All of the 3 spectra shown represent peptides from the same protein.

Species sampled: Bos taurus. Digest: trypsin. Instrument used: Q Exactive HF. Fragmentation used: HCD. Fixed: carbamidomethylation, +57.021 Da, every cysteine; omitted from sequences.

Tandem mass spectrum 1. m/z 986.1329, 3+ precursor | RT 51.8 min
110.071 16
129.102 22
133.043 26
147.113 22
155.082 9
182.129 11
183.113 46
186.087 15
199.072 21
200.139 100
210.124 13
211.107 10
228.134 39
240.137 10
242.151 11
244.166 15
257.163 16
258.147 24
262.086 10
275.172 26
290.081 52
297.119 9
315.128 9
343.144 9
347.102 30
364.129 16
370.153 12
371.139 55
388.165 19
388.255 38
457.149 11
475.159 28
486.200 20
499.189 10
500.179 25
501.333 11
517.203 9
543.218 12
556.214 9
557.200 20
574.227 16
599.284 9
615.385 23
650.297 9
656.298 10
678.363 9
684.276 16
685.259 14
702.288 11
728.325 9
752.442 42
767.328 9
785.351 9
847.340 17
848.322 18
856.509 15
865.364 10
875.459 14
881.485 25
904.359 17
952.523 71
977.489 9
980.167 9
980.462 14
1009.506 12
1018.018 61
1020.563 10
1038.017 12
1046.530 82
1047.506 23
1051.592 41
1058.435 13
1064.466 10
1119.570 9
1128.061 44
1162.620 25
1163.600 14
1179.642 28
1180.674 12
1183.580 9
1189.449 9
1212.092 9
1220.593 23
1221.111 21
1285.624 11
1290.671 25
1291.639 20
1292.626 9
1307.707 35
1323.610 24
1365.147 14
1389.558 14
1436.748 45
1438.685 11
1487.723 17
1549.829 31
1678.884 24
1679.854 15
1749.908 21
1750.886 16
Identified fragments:
147.113 → y1
275.172 → y2
388.255 → y3
615.385 → y5
752.442 → y6
881.485 → y7
952.523 → y8
1051.592 → y9
1179.642 → y10
1307.707 → y11
1436.748 → y12
1549.829 → y13
1678.884 → y14
1749.908 → y15
875.459 → y15²⁺
1018.018 → y18²⁺
1046.530 → y19²⁺
1128.061 → y20²⁺
1220.593 → y22²⁺
1365.147 → y24²⁺
228.134 → b2
388.165 → b3
517.203 → b4
574.227 → b5
702.288 → b6
129.102 → y1-H2O
257.163 → y2-H2O
258.147 → y2-NH3
1162.620 → y10-NH3
1290.671 → y11-NH3
1009.506 → y18-NH3²⁺
1038.017 → y19-NH3²⁺
1183.580 → y21-NH3²⁺
1212.092 → y22-NH3²⁺
210.124 → b2-H2O
211.107 → b2-NH3
370.153 → b3-H2O
371.139 → b3-NH3
500.179 → b4-NH3
556.214 → b5-H2O
557.200 → b5-NH3
684.276 → b6-H2O
685.259 → b6-NH3
847.340 → b7-H2O
848.322 → b7-NH3
904.359 → b8-H2O
1058.435 → b10-H2O
1389.558 → b13-H2O
200.139 → a2
980.462 → prec-NH3³⁺
155.082 → int(GP)
186.087 → int(GQ)
242.151 → int(LQ)
262.086 → int(CE-CO)
290.081 → int(CE)
297.119 → int(EGQ-H2O)
315.128 → int(EGQ)
343.144 → int(GPGM)
347.102 → int(CEG)
475.159 → int(CEGQ)
486.200 → int(PGMAE)
599.284 → int(PGMAEL)
110.071 → immonium H
133.043 → immonium C(cam)
What it could be: {"QVCEGQYGPGMAELEQQVAEHNILQK": "very high"}

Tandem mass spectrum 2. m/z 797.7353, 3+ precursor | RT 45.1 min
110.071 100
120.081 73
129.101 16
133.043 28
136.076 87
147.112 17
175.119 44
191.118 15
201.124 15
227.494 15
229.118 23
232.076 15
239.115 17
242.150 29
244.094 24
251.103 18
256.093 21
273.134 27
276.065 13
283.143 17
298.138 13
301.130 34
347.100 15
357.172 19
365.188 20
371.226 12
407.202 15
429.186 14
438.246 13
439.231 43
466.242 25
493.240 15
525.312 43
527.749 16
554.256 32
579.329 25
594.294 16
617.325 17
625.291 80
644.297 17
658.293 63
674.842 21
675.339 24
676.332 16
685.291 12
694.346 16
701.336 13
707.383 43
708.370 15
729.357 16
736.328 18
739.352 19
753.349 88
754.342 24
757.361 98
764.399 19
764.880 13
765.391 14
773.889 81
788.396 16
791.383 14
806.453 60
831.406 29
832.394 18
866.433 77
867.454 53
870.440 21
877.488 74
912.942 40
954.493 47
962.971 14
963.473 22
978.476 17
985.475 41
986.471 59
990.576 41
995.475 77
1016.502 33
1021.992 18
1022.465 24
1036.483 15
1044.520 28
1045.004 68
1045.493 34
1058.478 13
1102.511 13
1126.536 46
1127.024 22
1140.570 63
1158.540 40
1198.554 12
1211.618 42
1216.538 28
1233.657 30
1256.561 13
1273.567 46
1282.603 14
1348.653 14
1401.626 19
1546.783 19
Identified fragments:
175.119 → y1
439.231 → y3
554.256 → y4
625.291 → y5
753.349 → y6
866.433 → y7
995.475 → y8
1158.540 → y9
1273.567 → y10
1401.626 → y11
963.473 → y16²⁺
201.124 → b2
466.242 → b4
579.329 → b5
707.383 → b6
806.453 → b7
877.488 → b8
990.576 → b9
1233.657 → b11
617.325 → b11²⁺
736.328 → y6-NH3
1256.561 → y10-NH3
954.493 → y16-H2O²⁺
438.246 → a4
110.071 → immonium H
136.076 → immonium Y
What it could be: {"LSQHLQVALQDYELQADTYR": "very high"}
Apparently also in the isolation window: YQHTGAVLDCAFYDPTHAWSGGLDHQLK, 4+, precursor 797.62. Ions: y1 147.112, b3 429.186, y4 525.312, b6 658.293, b7 757.361, b8 870.440, b9 985.475, y11 1211.618, b11 1216.538, y14 1546.783

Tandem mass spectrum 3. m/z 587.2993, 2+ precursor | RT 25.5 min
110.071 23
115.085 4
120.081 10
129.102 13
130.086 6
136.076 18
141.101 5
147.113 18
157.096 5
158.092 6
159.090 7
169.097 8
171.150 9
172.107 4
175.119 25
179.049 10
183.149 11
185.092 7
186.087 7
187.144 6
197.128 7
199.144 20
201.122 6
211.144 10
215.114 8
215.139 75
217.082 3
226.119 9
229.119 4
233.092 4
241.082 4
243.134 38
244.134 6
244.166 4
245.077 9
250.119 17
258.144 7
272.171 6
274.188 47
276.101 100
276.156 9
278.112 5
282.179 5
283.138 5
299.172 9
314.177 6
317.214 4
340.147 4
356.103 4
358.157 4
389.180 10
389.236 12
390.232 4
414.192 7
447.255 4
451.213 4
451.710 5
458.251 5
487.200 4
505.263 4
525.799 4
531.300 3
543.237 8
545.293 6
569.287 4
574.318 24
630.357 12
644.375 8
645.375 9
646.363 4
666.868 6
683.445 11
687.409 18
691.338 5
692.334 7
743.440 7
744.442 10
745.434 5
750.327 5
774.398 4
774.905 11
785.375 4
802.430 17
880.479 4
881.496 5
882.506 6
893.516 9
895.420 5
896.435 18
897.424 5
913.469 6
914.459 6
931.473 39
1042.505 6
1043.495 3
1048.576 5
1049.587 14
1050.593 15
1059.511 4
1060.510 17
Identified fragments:
147.113 → y1
276.156 → y2
389.236 → y3
574.318 → y5
687.409 → y6
802.430 → y7
931.473 → y8
1060.510 → y9
243.134 → b2
487.200 → b4
785.375 → b7
129.102 → y1-H2O
130.086 → y1-NH3
258.144 → y2-H2O
913.469 → y8-H2O
914.459 → y8-NH3
1042.505 → y9-H2O
1043.495 → y9-NH3
215.139 → a2
299.172 → int(LGQ)
What it could be: {"LEEDLGQIEK": "very high"}

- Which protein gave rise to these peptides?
  Envoplakin (EVPL, E1B9N6).